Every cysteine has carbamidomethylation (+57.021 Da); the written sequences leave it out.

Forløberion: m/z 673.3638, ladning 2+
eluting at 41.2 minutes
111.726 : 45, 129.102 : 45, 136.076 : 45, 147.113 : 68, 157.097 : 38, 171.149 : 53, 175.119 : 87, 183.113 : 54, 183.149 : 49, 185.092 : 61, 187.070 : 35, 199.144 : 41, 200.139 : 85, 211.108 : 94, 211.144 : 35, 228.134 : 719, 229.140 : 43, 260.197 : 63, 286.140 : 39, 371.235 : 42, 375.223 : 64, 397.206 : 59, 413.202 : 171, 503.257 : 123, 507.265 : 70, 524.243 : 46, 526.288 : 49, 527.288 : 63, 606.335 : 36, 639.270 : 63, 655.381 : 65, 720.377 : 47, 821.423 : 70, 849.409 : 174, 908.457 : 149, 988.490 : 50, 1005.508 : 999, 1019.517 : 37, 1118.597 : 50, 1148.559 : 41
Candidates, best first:
  LNIPSTNVFANR, probability 99%
Theoretical neutral mass: 1344.7150 Da | Precursor mass error: -1.4 ppm | Bond coverage: 8 of 11 | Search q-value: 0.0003 | Protein's organism: Bos taurus | Neutral mass: 1344.713 Da | Residues whose order the peaks leave open: L1-N2, F9-N11
Ion assignments:
157.097: internal-PS-28
175.119: y1
183.149: internal-IP-28
185.092: internal-PS
200.139: a2
211.108: b2-17
211.144: internal-IP
228.134: b2
229.140: b2 M+1
286.140: internal-PST
503.257: y9^2
507.265: y4
606.335: y5
720.377: y6
821.423: y7
908.457: y8
988.490: y9-17
1005.508: y9
1118.597: y10

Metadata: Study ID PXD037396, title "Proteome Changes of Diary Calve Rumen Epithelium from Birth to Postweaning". In terms of species, the sample is from Bos taurus. Conditions of this sample: strain: Holstein; material: rumen epithelium. For digestion, trypsin was used. Data were collected with HCD fragmentation on Q Exactive HF.